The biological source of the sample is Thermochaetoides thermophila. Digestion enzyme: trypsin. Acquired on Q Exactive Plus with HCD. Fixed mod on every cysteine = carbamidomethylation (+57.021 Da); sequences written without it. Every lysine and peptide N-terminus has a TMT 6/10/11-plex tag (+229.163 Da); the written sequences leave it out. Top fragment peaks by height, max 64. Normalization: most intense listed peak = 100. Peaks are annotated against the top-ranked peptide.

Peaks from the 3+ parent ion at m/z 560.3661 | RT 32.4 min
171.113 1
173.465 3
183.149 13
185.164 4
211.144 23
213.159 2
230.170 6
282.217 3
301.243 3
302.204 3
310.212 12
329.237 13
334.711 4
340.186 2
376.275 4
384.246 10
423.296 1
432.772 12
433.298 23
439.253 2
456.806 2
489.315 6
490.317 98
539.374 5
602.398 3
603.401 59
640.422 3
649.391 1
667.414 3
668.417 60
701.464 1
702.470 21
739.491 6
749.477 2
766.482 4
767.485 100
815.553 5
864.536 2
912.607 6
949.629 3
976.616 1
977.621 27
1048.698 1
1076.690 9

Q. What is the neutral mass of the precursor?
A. The neutral mass is 1678.076 Da, from (m/z − 1.00728) × 3.

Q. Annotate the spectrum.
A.
y1 +K	376.275
y2 +G	433.298
y3 +G	490.317
y4 +I	603.401
y4++	302.204
y5 +V	702.470
y6 +L	815.553
y7 +P	912.607
y7++	456.806
b1 +V	329.237
b3 +PL	539.374
b4 +E	668.417
b5 +V	767.485
b6 +P	864.536
b7 +L	977.621
b8 +V	1076.690
y11-NH3++	667.414
b5-H2O	749.477
a1	301.243
a4	640.422
a5	739.491
a7	949.629
a8	1048.698
int. IG	171.113
int. PL-CO	183.149
int. LV-CO	185.164
int. PL	211.144
int. LV	213.159
int. VPL	310.212
int. PLE	340.186
int. PLVI	423.296
int. PLEV	439.253
int. PLEVPL	649.391
cleaved tag	230.170

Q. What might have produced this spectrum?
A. VPLEVPLVIGGK
ID confidence: 99%

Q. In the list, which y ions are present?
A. y1, y2, y3, y4, y5, y6 and y7.

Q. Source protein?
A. L-glutamate gamma-semialdehyde dehydrogenase (CTHT_0060010, G0SEX2, Chaetomium thermophilum), residues 42 to 53.

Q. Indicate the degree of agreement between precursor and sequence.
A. The m/z calculates to 560.3672, so the error is -2.0 ppm.

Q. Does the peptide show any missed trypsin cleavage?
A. Missed cleavages: none.